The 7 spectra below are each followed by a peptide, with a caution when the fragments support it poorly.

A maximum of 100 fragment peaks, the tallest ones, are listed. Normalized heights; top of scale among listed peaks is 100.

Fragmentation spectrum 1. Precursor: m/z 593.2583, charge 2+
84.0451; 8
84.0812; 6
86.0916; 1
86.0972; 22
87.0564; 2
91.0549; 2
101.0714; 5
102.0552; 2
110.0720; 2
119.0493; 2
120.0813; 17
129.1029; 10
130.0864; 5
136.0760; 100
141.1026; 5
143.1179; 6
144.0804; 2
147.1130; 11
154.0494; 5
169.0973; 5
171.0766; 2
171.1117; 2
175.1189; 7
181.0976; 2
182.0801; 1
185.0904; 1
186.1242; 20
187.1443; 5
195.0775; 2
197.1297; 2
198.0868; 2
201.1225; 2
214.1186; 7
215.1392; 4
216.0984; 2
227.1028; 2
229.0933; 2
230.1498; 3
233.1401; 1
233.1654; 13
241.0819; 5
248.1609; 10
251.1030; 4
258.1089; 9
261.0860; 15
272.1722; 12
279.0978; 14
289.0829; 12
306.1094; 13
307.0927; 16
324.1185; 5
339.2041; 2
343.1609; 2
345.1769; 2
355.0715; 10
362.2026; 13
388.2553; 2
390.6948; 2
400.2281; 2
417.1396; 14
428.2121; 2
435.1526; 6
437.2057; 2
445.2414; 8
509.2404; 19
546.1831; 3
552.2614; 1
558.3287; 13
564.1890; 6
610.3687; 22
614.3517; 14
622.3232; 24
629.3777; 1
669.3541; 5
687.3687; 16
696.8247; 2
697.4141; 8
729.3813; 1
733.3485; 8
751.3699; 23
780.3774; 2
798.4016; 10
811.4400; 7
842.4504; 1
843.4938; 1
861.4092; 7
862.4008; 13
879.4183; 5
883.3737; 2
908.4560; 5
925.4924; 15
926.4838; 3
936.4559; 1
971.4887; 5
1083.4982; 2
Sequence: (+27.99)-DYQELM(+15.99)NTK
Assignment confidence: more likely than not
Fragment ions: [(84.05, "imm(E-18)"), (84.08, "imm(K-17)"), (86.10, "imm(L/I)"), (87.06, "imm(N)"), (101.07, "imm(Q)"), (102.06, "imm(E)"), (129.10, "y1-18"), (130.09, "y1-17"), (136.08, "imm(Y)"), (147.11, "y1"), (198.09, "int(NT-18)"), (216.10, "int(NT)"), (230.15, "y2-18"), (248.16, "y2"), (258.11, "int(QE)"), (279.10, "a2"), (289.08, "b2-18"), (307.09, "b2"), (345.18, "y3-17"), (362.20, "y3"), (417.14, "b3-18"), (435.15, "b3"), (445.24, "y4-64"), (509.24, "y4"), (546.18, "b4-18"), (558.33, "y5-64"), (564.19, "b4"), (622.32, "y5"), (687.37, "y6-64"), (733.35, "y6-18"), (751.37, "y6"), (861.41, "y7-18"), (862.40, "y7-17"), (879.42, "y7")]

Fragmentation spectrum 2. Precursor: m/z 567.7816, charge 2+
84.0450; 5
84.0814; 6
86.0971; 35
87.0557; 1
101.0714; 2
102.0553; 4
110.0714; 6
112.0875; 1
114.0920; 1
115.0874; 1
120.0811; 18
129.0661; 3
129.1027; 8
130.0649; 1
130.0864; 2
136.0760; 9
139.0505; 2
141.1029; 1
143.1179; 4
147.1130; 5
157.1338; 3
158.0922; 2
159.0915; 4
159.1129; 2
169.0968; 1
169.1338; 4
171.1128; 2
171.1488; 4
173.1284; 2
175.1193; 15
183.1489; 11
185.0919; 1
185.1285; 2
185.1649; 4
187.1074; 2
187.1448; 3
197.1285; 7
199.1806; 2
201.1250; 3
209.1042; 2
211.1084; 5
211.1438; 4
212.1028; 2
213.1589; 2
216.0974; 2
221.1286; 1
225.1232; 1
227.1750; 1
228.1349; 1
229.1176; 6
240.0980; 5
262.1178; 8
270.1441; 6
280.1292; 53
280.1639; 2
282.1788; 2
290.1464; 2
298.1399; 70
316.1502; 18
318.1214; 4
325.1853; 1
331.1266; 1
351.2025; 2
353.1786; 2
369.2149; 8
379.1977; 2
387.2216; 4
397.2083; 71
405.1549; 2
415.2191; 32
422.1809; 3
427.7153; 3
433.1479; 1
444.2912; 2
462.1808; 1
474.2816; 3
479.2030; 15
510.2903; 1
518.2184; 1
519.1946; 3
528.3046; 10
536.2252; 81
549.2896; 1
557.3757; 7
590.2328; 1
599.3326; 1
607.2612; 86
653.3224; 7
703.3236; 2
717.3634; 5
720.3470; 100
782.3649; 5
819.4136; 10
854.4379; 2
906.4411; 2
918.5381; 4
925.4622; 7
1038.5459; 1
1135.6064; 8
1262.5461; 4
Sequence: (+27.99)-ISSVLAGGSC(+57.02)R
Assignment confidence: highly likely
Chemical formula: C45H79N15O17S
Precursor mass error: -1.1 ppm
Fragment ions: [(86.10, "imm(L/I)"), (101.07, "int(AG-28)"), (112.09, "imm(R-17)"), (114.09, "a1"), (129.07, "int(AG)"), (157.13, "int(LA-28)"), (158.09, "y1-17"), (159.11, "int(SV-28)"), (169.10, "int(SV-18)"), (175.12, "y1"), (185.13, "int(LA)"), (185.16, "int(VL-28)"), (187.11, "int(SV)"), (201.13, "a2"), (211.11, "b2-18"), (213.16, "int(VL)"), (229.12, "b2"), (298.14, "b3-18"), (316.15, "b3"), (318.12, "y2-17"), (387.22, "a4"), (397.21, "b4-18"), (405.15, "y3-17"), (415.22, "b4"), (422.18, "y3"), (462.18, "y4-17"), (479.20, "y4"), (510.29, "b5-18"), (518.22, "y5-18"), (519.19, "y5-17"), (528.30, "b5"), (536.23, "y5"), (590.23, "y6-17"), (607.26, "y6"), (703.32, "y7-17"), (720.35, "y7"), (819.41, "y8"), (906.44, "y9")]

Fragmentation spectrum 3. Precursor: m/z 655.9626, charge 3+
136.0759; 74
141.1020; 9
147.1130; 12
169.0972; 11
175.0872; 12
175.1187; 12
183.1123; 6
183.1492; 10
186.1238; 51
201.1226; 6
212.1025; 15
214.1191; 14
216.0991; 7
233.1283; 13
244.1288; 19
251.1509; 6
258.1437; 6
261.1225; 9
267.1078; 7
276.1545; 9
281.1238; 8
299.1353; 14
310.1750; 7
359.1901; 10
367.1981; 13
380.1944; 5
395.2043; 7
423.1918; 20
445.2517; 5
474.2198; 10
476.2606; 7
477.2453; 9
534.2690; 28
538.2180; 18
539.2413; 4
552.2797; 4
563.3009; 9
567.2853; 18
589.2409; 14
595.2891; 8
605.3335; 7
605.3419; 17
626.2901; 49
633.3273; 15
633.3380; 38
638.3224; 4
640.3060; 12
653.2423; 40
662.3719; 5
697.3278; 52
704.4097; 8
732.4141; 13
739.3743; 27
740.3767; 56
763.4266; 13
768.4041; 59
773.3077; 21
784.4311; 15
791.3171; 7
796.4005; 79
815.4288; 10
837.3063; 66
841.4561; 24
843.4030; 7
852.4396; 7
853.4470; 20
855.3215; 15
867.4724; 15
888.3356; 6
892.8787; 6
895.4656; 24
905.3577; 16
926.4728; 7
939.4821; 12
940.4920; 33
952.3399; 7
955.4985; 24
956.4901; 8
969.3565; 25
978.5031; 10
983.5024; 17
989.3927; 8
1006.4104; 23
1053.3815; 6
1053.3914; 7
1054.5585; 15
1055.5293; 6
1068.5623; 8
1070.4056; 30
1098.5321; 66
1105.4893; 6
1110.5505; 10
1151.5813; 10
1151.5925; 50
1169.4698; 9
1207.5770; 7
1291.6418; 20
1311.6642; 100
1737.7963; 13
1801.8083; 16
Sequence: YPLEHGIVTDWDDM(+15.99)EK with an M+2 precursor
Assignment confidence: highly likely
Chemical formula: C87H126N20O30S
Fragment ions: [(136.08, "imm(Y)"), (147.11, "y1"), (233.13, "a2"), (258.14, "y2-18"), (261.12, "b2"), (276.15, "y2"), (359.19, "y3-64"), (423.19, "y3"), (474.22, "y4-64"), (538.22, "y4"), (589.24, "y5-64"), (640.31, "b5"), (653.24, "y5"), (697.33, "b6")]

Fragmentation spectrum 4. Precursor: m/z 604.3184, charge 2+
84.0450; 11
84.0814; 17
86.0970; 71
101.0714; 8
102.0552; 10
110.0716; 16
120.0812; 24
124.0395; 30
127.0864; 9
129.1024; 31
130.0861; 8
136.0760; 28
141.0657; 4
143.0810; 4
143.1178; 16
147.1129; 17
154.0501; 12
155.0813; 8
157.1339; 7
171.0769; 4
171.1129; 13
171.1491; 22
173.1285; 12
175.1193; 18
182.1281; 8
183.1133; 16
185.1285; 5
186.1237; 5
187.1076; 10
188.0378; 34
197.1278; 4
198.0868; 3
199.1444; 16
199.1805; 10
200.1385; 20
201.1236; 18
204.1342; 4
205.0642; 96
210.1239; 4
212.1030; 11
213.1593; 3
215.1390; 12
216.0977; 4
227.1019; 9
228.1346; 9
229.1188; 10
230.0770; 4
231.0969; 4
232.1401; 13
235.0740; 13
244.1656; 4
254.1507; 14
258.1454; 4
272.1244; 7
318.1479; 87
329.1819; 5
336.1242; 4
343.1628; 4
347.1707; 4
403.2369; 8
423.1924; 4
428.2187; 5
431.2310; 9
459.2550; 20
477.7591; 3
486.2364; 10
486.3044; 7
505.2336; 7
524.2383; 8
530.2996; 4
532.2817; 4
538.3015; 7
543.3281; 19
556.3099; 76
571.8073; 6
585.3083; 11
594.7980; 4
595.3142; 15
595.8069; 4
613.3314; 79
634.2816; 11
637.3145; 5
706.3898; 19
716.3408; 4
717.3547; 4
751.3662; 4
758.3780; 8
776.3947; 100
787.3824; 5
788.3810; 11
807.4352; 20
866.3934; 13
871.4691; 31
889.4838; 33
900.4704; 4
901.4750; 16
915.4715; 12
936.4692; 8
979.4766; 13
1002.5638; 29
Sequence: GM(+15.99)LLYGPPGTGK with an M+1 precursor
Assignment confidence: highly likely
Chemical formula: C54H87N13O16S
Fragment ions: [(84.08, "imm(K-17)"), (86.10, "imm(L/I)"), (127.09, "int(GP-28)"), (129.10, "y1-18"), (130.09, "y1-17"), (136.08, "imm(Y)"), (141.07, "b2-64"), (147.11, "y1"), (155.08, "int(GP)"), (186.12, "y2-18"), (187.11, "y2-17"), (198.09, "int(GTG-18)"), (204.13, "y2"), (205.06, "b2"), (216.10, "int(GTG)"), (254.15, "b3-64"), (318.15, "b3"), (403.24, "a4"), (431.23, "b4"), (459.26, "y5"), (530.30, "b5-64"), (538.30, "y6-18"), (556.31, "y6"), (595.31, "y7-18"), (613.33, "y7"), (758.38, "y8-18"), (776.39, "y8"), (871.47, "y9-18"), (889.48, "y9"), (1002.56, "y10")]

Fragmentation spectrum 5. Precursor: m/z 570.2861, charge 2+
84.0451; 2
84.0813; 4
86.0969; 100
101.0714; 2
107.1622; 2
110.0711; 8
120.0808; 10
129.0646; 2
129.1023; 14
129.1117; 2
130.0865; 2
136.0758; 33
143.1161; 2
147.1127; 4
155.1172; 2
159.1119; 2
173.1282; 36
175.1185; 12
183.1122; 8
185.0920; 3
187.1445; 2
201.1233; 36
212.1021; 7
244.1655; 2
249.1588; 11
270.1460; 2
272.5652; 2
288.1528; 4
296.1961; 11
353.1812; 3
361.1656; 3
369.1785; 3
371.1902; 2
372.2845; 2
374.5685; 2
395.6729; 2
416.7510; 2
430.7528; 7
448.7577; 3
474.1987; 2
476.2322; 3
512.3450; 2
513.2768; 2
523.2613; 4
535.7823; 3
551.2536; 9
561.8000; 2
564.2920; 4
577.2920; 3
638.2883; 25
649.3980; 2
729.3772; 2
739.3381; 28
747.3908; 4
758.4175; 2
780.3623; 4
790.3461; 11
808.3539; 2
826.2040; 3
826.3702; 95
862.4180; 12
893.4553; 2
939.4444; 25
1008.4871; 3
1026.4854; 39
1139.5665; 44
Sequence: ISISTS(+27.99)GGSFR
Assignment confidence: about even
Close rivals: ISISTSGGS(+27.99)FR (less likely)
Fragment ions (first sequence): [(86.10, "imm(L/I)"), (120.08, "imm(F)"), (129.11, "imm(R)"), (173.13, "a2"), (175.12, "y1"), (183.11, "b2-18"), (201.12, "b2"), (270.15, "int(SIS-18)"), (288.15, "int(SIS)"), (296.20, "b3-18"), (361.17, "y7-18^2"), (523.26, "y5"), (638.29, "y6"), (739.34, "y7"), (808.35, "y8-18"), (826.37, "y8"), (939.44, "y9"), (1026.49, "y10"), (1139.57, "prec")]

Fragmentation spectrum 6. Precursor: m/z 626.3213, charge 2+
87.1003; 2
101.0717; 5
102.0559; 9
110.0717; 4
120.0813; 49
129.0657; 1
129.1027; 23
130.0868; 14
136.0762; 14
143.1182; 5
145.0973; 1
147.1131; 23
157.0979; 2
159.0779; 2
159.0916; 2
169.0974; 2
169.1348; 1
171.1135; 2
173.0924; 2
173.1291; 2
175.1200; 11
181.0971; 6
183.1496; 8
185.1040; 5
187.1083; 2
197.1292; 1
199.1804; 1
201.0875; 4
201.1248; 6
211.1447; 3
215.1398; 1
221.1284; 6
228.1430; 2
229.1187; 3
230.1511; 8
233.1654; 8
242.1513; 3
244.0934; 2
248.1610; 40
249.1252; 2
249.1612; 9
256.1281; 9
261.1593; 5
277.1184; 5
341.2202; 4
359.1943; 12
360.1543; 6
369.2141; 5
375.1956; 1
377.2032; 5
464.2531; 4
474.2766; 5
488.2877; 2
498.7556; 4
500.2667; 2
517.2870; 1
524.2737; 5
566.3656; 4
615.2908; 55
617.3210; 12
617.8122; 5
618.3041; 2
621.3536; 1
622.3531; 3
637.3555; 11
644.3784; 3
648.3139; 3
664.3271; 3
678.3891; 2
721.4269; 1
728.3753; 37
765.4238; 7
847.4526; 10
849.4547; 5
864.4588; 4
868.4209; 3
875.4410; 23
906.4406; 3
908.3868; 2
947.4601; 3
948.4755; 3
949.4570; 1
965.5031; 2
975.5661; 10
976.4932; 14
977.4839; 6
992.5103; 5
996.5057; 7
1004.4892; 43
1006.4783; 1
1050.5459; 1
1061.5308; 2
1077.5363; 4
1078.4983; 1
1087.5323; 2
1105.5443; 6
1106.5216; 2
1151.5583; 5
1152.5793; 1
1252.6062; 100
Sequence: (+27.99)-RAPFDLFETK
Assignment confidence: highly likely
Chemical formula: C58H86N14O17
Precursor mass error: -1.2 ppm
Fragment ions: [(102.06, "imm(E)"), (120.08, "imm(F)"), (129.10, "y1-18"), (130.09, "y1-17"), (147.11, "y1"), (169.10, "int(AP)"), (185.10, "b1"), (201.12, "int(DL-28)"), (228.14, "a2"), (229.12, "int(DL)"), (230.15, "y2-18"), (233.17, "int(LF-28)"), (248.16, "y2"), (249.13, "int(FE-28)"), (261.16, "int(LF)"), (277.12, "int(FE)"), (359.19, "y3-18"), (360.15, "int(PFD)"), (377.20, "y3"), (498.76, "y8^2"), (500.27, "b4"), (524.27, "y4"), (615.29, "b5"), (617.32, "prec-18^2"), (617.81, "prec-17^2"), (637.36, "y5"), (728.38, "b6"), (847.45, "a7"), (875.44, "b7"), (976.49, "a8"), (996.51, "y8"), (1004.49, "b8"), (1077.54, "a9"), (1087.53, "b9-18"), (1105.54, "b9")]

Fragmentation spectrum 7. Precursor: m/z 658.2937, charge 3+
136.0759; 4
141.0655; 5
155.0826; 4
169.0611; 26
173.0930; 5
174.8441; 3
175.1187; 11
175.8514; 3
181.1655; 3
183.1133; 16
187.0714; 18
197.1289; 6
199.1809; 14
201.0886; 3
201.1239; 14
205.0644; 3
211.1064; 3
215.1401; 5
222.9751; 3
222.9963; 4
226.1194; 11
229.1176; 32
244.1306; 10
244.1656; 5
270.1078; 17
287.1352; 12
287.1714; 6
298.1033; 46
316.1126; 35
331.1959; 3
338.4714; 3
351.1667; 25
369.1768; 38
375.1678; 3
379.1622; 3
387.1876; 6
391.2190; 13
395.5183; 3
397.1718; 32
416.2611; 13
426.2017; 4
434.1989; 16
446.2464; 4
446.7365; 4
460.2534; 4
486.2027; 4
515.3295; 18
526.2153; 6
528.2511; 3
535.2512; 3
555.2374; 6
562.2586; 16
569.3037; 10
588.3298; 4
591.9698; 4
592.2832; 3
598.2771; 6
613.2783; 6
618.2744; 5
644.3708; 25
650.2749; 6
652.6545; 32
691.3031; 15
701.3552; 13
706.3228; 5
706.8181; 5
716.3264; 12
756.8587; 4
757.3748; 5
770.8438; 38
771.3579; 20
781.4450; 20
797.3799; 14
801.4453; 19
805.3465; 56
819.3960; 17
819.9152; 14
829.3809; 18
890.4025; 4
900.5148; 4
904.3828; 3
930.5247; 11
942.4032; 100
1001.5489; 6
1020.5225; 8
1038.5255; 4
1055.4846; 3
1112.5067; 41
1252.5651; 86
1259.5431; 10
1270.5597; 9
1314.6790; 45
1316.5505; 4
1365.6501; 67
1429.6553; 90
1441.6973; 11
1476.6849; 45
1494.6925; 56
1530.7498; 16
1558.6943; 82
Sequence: EGEVEIGM(+15.99)GIHNEQGS(+27.99)SR
Assignment confidence: about even
Close rivals: EGEVEIGM(+15.99)GIHNEQGSS(+27.99)R (about even)
Fragment ions (first sequence): [(169.06, "b2-18"), (175.12, "y1"), (187.07, "b2"), (201.12, "int(EV-28)"), (205.06, "int(GM(+15.99))"), (211.11, "int(EV-18)"), (229.12, "int(EV)"), (298.10, "b3-18"), (316.11, "b3"), (375.17, "int(IGM(+15.99)G)"), (397.17, "b4-18"), (434.20, "y4"), (526.22, "b5-18"), (528.25, "y9^2"), (562.26, "y5"), (650.27, "y12-17^2"), (691.30, "y6"), (706.82, "y13-17^2"), (770.84, "y14-18^2"), (797.38, "y15-64^2"), (805.35, "y7"), (829.38, "y15^2"), (942.40, "y8"), (1055.48, "y9"), (1112.51, "y10"), (1252.57, "y12-64"), (1259.54, "y11"), (1316.55, "y12"), (1365.65, "y13-64"), (1429.66, "y13"), (1494.69, "y14-64"), (1558.69, "y14")]

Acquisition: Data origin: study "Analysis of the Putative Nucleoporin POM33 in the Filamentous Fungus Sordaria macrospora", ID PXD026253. Sample: Sordaria macrospora. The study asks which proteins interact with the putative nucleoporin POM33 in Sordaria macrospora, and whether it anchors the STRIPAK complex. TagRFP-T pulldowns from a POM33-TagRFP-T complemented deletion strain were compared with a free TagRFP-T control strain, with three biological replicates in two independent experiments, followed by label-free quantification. Proteolysis was carried out with trypsin. Instrument | Q Exactive HF. Multiply charged fragments may be listed at their singly charged m/z, since the data were charge-deconvoluted.